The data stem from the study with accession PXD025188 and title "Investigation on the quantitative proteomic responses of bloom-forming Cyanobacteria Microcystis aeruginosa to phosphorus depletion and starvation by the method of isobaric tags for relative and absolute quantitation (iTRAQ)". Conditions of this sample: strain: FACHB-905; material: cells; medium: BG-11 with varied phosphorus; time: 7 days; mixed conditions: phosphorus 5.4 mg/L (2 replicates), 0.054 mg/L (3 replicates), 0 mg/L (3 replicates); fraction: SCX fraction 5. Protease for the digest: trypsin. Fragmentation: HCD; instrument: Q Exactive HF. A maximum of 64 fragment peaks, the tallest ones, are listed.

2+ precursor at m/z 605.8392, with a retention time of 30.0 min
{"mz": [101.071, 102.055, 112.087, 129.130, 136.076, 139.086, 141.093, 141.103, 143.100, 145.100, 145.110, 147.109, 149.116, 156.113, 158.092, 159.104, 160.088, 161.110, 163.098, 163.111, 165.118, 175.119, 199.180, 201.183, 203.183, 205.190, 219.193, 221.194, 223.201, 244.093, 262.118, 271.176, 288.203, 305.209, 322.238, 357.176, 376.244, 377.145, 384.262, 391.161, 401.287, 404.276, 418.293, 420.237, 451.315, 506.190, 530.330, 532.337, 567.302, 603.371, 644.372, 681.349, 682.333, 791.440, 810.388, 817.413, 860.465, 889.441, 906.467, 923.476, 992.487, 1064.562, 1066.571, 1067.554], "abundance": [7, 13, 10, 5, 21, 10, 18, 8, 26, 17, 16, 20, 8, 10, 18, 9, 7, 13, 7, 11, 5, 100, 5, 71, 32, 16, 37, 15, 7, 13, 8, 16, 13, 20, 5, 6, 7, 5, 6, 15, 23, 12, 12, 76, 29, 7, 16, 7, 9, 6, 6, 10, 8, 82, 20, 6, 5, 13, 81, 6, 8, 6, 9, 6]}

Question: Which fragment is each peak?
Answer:
175.119,y(1) +R
288.203,y(2) +L
401.287,y(3) +I
530.330,y(4) +E
644.372,y(5) +N
791.440,y(6) +F
420.237,b(1) +[iTRAQ8plex]-N[Deamidated]
567.302,b(2) +F
681.349,b(3) +N
810.388,b(4) +E
923.476,b(5) +I
158.092,y(1)-NH3
271.176,y(2)-NH3
384.262,y(3)-NH3
244.093,int. NE
262.118,int. FN
357.176,int. NEI
391.161,int. FNE
102.055,imm E
112.087,imm R-NH3

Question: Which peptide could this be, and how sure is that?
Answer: [iTRAQ8plex]-N[Deamidated]FNEILR (0.90); or [iTRAQ8plex]-N[Deamidated]FNELLR (0.05)

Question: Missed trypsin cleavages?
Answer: No missed cleavages.